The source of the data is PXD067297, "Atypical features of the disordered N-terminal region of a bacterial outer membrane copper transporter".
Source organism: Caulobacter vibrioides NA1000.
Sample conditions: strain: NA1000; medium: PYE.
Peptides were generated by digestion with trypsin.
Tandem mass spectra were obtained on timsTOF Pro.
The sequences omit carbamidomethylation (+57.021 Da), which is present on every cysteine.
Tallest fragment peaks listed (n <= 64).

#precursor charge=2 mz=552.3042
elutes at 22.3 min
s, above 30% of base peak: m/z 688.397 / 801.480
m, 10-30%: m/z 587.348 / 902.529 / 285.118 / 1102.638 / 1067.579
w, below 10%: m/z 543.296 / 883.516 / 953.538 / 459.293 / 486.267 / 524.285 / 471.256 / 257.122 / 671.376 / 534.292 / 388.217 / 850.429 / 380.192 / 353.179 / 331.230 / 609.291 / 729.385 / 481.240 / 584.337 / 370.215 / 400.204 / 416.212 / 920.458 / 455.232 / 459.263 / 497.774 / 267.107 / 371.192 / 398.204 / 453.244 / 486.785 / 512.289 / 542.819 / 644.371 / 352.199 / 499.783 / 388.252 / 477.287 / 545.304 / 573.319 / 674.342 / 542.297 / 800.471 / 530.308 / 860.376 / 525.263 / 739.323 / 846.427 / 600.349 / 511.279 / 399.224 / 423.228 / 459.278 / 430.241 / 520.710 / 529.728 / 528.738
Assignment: GGSTITQQLAK
Probability: 99%
Next best: none
Elemental formula: C46H82N14O17; Error: -4.0 ppm; Matched intensity: 59%; Cleavages seen: 6 of 10; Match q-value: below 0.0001; Organism: Caulobacter vibrioides; Termini: one end was not made by the enzyme; Order not shown by the fragments: G1-S3, L9-K11
Fragment assignments:
int(QQ) 257.122
b4-H2O 285.118
y3 331.230
a5 388.217
b5-H2O 398.204
b5 416.212
y4 459.293
int(ITQQ) 471.256
p-H2O++ 543.296
y5 587.348
y6-NH3 671.376
y6 688.397
y7 801.480
y8 902.529